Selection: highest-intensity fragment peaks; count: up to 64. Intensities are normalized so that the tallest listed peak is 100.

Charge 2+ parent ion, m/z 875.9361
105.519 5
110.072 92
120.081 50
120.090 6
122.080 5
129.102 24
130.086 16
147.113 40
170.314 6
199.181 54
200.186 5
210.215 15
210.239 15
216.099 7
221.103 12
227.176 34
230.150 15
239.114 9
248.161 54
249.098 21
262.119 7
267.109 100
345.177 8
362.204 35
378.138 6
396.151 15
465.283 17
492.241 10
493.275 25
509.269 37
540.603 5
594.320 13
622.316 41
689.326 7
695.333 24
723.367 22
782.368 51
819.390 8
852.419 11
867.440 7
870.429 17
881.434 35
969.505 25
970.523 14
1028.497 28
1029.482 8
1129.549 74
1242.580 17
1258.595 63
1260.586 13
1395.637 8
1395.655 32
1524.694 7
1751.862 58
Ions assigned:
| m/z | ion |
|---|---|
| 110.072 | imm(H) |
| 120.081 | imm(F) |
| 129.102 | y1-H2O |
| 130.086 | y1-NH3 |
| 147.113 | y1 |
| 199.181 | a2 |
| 200.186 | a2 isotope |
| 216.099 | internal NT |
| 227.176 | b2 |
| 230.150 | y2-H2O |
| 239.114 | internal EH-CO |
| 248.161 | y2 |
| 249.098 | internal EH-H2O |
| 262.119 | internal FN |
| 267.109 | internal EH |
| 345.177 | y3-NH3 |
| 362.204 | y3 |
| 378.138 | internal EHE-H2O |
| 396.151 | internal EHE |
| 465.283 | a4 |
| 492.241 | y4-NH3 |
| 493.275 | b4 |
| 509.269 | y4 |
| 594.320 | a5 |
| 622.316 | b5 |
| 689.326 | y12-H2O^2 |
| 695.333 | y6 |
| 723.367 | b6 |
| 782.368 | y7 |
| 819.390 | y14^2 |
| 852.419 | b7-H2O |
| 870.429 | b7 |
| 881.434 | y8 |
| 969.505 | b8 |
| 1028.497 | y9 |
| 1129.549 | y10 |
| 1242.580 | b11 |
| 1258.595 | y11 |
| 1395.655 | y12 |
| 1524.694 | y13 |
Best match: LLEHETFVSGEFNTK - confident, 99%
PTMs: none
Mass error: +0.2 ppm
Share of listed intensity explained: 87%
Backbone bonds with an ion: 13 of 14
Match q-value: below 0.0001
Observed mass: 1749.858 Da

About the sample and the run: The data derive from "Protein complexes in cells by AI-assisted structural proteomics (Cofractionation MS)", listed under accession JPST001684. The sample derives from Bacillus subtilis subsp. subtilis str. 168. Sample details: strain: 168. The sample was digested using trypsin. These spectra were measured on Q Exactive.